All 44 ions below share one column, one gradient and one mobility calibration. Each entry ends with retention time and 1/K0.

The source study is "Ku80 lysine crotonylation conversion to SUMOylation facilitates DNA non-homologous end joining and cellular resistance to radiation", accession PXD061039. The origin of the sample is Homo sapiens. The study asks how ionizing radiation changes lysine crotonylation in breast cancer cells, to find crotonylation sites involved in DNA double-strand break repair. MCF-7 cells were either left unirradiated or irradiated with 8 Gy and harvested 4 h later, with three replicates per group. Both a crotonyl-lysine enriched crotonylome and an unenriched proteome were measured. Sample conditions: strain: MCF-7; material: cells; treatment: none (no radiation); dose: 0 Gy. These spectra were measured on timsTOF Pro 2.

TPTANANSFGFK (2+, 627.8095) RT 22.3 min; 1/K0 = 0.956
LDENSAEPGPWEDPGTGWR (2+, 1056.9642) RT 46.5 min; 1/K0 = 1.160
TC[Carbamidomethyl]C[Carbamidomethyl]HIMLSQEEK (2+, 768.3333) RT 8.9 min; 1/K0 = 1.022
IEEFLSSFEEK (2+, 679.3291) RT 48.8 min; 1/K0 = 0.982
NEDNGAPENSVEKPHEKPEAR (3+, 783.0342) RT 5.4 min; 1/K0 = 0.956
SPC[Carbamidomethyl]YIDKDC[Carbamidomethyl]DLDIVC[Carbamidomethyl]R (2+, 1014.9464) RT 36.1 min; 1/K0 = 1.174
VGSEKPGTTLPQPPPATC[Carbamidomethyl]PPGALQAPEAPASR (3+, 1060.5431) RT 39.2 min; 1/K0 = 1.068
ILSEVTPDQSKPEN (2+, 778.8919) RT 17.1 min; 1/K0 = 1.050
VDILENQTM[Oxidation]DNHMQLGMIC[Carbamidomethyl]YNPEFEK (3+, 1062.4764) RT 61.5 min; 1/K0 = 1.066
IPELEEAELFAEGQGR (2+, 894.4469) RT 60.8 min; 1/K0 = 1.104
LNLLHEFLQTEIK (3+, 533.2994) RT 65.0 min; 1/K0 = 0.827
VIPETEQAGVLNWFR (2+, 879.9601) RT 69.7 min; 1/K0 = 1.111
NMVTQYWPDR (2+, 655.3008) RT 38.8 min; 1/K0 = 0.944
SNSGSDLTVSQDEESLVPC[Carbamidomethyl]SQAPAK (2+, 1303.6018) RT 38.6 min; 1/K0 = 1.333
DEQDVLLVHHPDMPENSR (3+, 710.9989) RT 28.8 min; 1/K0 = 0.882
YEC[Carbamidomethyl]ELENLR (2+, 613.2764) RT 23.5 min; 1/K0 = 0.924
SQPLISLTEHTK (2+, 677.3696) RT 22.1 min; 1/K0 = 1.016
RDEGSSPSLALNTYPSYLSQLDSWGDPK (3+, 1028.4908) RT 74.7 min; 1/K0 = 1.065
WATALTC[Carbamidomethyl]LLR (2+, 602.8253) RT 60.5 min; 1/K0 = 0.911
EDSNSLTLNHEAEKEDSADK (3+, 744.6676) RT 8.2 min; 1/K0 = 0.930
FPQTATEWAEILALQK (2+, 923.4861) RT 77.5 min; 1/K0 = 1.169
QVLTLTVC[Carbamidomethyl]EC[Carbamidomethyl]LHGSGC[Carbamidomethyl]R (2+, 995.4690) RT 35.7 min; 1/K0 = 1.220
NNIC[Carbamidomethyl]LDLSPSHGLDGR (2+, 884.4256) RT 35.9 min; 1/K0 = 1.094
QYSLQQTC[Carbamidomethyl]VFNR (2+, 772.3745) RT 31.3 min; 1/K0 = 1.037
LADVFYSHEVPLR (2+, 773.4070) RT 41.0 min; 1/K0 = 1.079
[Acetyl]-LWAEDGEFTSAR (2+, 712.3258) RT 49.8 min; 1/K0 = 1.002
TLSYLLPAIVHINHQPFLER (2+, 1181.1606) RT 68.0 min; 1/K0 = 1.341
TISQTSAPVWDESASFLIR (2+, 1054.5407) RT 69.6 min; 1/K0 = 1.207
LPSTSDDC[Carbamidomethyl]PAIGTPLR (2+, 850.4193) RT 35.6 min; 1/K0 = 1.082
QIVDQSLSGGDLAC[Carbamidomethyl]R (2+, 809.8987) RT 29.6 min; 1/K0 = 1.045
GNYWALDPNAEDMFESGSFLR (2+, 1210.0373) RT 80.3 min; 1/K0 = 1.278
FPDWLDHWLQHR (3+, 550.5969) RT 67.2 min; 1/K0 = 0.801
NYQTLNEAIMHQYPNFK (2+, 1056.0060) RT 46.2 min; 1/K0 = 1.212
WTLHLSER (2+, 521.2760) RT 23.5 min; 1/K0 = 0.888
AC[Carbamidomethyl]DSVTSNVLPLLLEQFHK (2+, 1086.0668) RT 77.8 min; 1/K0 = 1.274
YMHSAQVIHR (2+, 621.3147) RT 5.5 min; 1/K0 = 0.967
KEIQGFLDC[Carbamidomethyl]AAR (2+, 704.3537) RT 22.7 min; 1/K0 = 0.983
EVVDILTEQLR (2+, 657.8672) RT 55.9 min; 1/K0 = 0.975
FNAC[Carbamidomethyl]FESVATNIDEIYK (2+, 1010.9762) RT 66.3 min; 1/K0 = 1.192
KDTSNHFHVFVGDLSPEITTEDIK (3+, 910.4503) RT 49.3 min; 1/K0 = 1.009
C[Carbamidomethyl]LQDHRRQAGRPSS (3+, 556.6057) RT 12.0 min; 1/K0 = 0.830
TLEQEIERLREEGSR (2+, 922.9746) RT 35.5 min; 1/K0 = 1.183
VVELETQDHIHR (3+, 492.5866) RT 8.9 min; 1/K0 = 0.760
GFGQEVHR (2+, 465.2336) RT 3.9 min; 1/K0 = 0.825